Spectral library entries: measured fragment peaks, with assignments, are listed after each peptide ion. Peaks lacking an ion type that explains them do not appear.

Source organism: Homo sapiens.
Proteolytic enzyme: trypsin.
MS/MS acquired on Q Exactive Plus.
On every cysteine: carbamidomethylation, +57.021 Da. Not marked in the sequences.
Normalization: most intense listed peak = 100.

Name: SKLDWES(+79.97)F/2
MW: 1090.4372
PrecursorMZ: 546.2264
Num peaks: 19
120.081 59 F immonium
159.091 52 W immonium
166.086 17 y1
216.134 61 b2
229.118 4 internal LD
235.107 100 y2-H3PO4
274.117 10 internal DW-CO
302.113 10 internal DW
311.207 26 b3-H2O
316.128 10 internal WE
329.217 26 b3
364.149 22 y3-H3PO4
415.197 11 internal LDW
444.245 35 b4
453.721 7 y7-H3PO4++
550.228 35 y4-H3PO4
630.326 15 b5
665.254 19 y5-H3PO4
778.339 22 y6-H3PO4
Confidence in the match: very strong

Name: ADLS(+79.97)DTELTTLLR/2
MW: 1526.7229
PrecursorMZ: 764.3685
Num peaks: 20
159.076 10 a2
175.119 41 y1
187.071 16 b2
271.176 4 y2-NH3
288.203 26 y2
369.177 6 b4-H3PO4
384.260 3 y3-NH3
401.286 17 y3
484.204 5 b5-H3PO4
502.334 38 y4
565.805 16 y10-H3PO4++
585.255 6 b6-H3PO4
603.381 100 y5
622.346 10 y11-H3PO4++
716.464 97 y6
845.509 87 y7
946.555 96 y8
1061.576 25 y9
1130.607 47 y10-H3PO4
1243.692 17 y11-H3PO4
Confidence in the match: very strong

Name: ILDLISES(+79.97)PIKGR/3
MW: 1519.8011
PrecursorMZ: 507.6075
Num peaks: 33
173.128 3 internal IS-CO
175.118 5 y1
183.113 5 internal IS-H2O
199.071 1 internal SE-H2O
199.180 67 a2
201.123 47 internal IS
217.081 2 internal SE
227.175 20 b2
229.118 40 internal LD
232.139 19 y2
285.690 8 y5++
314.206 3 a3
320.200 23 y6-H3PO4++
342.201 39 b3
360.234 13 y3
369.185 3 y6++
384.720 5 y7-H3PO4++
428.237 47 y8-H3PO4++
477.225 20 y8++
484.778 39 y9-H3PO4++
533.768 11 y9++
541.321 12 y10-H3PO4++
570.371 45 y5
590.313 7 y10++
598.835 27 y11-H3PO4++
639.395 17 y6-H3PO4
655.375 8 y12-H3PO4++
737.371 4 y6
768.434 23 y7-H3PO4
855.466 100 y8-H3PO4
950.531 2 b9-H3PO4
953.441 20 y8
968.548 21 y9-H3PO4
Confidence in the match: very strong

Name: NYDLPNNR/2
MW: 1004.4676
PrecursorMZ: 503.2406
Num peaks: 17
175.119 15 y1
212.102 2 internal PN
250.118 63 a2
250.632 6 y4++
261.086 18 b2-NH3
272.135 2 y2-NH3
278.113 30 b2
289.162 3 y2
326.143 2 internal PNN
386.176 7 y3-NH3
393.138 22 b3
403.206 7 y3
483.228 19 y4-NH3
500.256 100 y4
596.312 9 y5-NH3
613.340 94 y5
728.366 76 y6
Confidence in the match: very strong

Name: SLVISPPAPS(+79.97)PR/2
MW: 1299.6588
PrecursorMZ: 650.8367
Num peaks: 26
157.097 6 internal SP-CO
173.128 40 a2
175.118 12 y1
185.091 2 internal SP
185.165 11 internal LV-CO
201.123 100 b2
213.160 10 internal LV
266.149 3 internal PPA
272.171 45 y2
282.180 6 b3-H2O
300.191 70 b3
352.197 24 y7-H3PO4++
352.660 11 y6++
401.186 33 y7++
413.275 6 b4
438.245 24 y4-H3PO4
509.282 8 y5-H3PO4
536.219 12 y4
606.335 35 y6-H3PO4
607.260 8 y5
703.389 94 y7-H3PO4
704.311 20 y6
790.419 54 y8-H3PO4
801.365 49 y7
888.397 22 y8
903.506 26 y9-H3PO4
Confidence in the match: very strong